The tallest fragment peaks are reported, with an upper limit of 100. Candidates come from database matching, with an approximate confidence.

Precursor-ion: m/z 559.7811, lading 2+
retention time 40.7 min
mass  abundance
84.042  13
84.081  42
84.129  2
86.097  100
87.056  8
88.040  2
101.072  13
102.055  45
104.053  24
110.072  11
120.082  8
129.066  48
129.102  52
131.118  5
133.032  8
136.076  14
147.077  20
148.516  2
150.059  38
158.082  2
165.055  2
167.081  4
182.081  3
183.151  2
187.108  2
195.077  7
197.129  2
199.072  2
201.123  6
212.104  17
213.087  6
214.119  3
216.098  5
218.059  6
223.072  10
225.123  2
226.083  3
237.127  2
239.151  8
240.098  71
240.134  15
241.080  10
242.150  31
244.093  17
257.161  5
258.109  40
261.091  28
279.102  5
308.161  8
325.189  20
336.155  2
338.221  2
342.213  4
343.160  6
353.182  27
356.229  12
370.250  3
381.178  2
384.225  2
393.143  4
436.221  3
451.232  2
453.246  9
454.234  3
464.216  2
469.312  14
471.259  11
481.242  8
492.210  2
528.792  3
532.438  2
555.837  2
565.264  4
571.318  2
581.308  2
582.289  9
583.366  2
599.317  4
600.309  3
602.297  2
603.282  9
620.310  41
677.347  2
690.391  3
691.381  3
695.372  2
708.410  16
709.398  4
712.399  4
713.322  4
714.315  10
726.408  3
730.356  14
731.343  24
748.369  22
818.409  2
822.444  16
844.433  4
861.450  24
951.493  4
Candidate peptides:
1. EQIQKVNEM | 0.99
Mods: none | Theoretical neutral mass: 1117.5438 Da | Explained intensity: 65% | Cleavages seen: 7 of 8 | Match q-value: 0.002 | Protein match: BLOC-1-related complex subunit 5 (BORCS5, Q969J3) | Position in protein: 144-152 | Neutral mass: 1117.548 Da
Identified fragments: 150.059: y1, 279.102: y2, 393.143: y3, 492.210: y4, 620.310: y5, 748.369: y6, 861.450: y7, 258.109: b2, 726.408: b6, 261.091: y2-18, 602.297: y5-18, 603.282: y5-17, 730.356: y6-18, 731.343: y6-17, 844.433: y7-17, 240.098: b2-18, 241.080: b2-17, 353.182: b3-18, 481.242: b4-18, 708.410: b6-18, 709.398: b6-17, 822.444: b7-18, 951.493: b8-18, 102.055: a1, 214.119: int(VN), 216.098: int(NE-28), 226.083: int(NE-18), 242.150: int(QI), 244.093: int(NE), 257.161: int(QK), 342.213: int(KVN), 343.160: int(VNE), 356.229: int(QKV), 469.312: int(IQKV), 471.259: int(KVNE), 84.081: imm. K-17, 86.097: imm. L/I, 87.056: imm. N, 101.072: imm. Q, 104.053: imm. M

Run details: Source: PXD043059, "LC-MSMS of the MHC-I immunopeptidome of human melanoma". The sample was obtained from Homo sapiens. Conditions of this sample: extract: MHC class I immunoprecipitated peptides. A protease was not used on the sample before the peptides were measured. Acquired on orbitrap.